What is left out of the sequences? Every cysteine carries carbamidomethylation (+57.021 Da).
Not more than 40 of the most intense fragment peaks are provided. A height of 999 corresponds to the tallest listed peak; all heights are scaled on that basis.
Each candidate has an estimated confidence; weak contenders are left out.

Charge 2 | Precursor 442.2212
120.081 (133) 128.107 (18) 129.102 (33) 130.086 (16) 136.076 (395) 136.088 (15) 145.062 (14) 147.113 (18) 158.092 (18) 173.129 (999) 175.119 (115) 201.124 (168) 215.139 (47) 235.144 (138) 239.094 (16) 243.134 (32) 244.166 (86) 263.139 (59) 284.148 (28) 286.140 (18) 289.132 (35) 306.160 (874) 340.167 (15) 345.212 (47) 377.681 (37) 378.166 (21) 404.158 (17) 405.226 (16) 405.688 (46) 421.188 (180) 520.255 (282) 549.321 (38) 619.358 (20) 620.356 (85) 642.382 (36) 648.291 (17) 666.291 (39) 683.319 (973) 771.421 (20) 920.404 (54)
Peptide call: SLYVDMR, probability 98%
Mods: none
Monoisotopic mass: 882.4269 Da
Precursor mass error: +1.0 ppm
Explained intensity: 83%
Cleavages seen: 5 of 6
Neutral mass: 882.428 Da
Stretches of unproven order: S1-L2
Ions assigned:
120.081 (133)[none] 128.107 (18)[none] 129.102 (33)[none] 130.086 (16)[none] 136.076 (395)[Imm-Y] 136.088 (15)[none] 145.062 (14)[none] 147.113 (18)[none] 158.092 (18)[y1-NH3] 173.129 (999)[a2] 175.119 (115)[y1] 201.124 (168)[b2] 215.139 (47)[none] 235.144 (138)[YV-CO internal] 239.094 (16)[none] 243.134 (32)[none] 244.166 (86)[none] 263.139 (59)[YV internal] 284.148 (28)[none] 286.140 (18)[none] 289.132 (35)[y2-NH3] 306.160 (874)[y2] 340.167 (15)[none] 345.212 (47)[none] 377.681 (37)[none] 378.166 (21)[YVD internal] 404.158 (17)[y3-NH3] 405.226 (16)[none] 405.688 (46)[none] 421.188 (180)[y3] 520.255 (282)[y4] 549.321 (38)[none] 619.358 (20)[none] 620.356 (85)[none] 642.382 (36)[none] 648.291 (17)[none] 666.291 (39)[y5-NH3] 683.319 (973)[y5] 771.421 (20)[none] 920.404 (54)[none]

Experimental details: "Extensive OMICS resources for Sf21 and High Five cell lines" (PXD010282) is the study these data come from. The study covers Spodoptera frugiperda and Trichoplusia ni. Conditions of this sample: strain: High Five; material: cells; extract: tryptic peptides, high pH reversed-phase prefractionated; method: MaxQuant Andromeda peak list, HCD FTMS. Digestion: trypsin. Peaks come from MaxQuant's processed lists, in which most multiply charged fragments are given as 1+.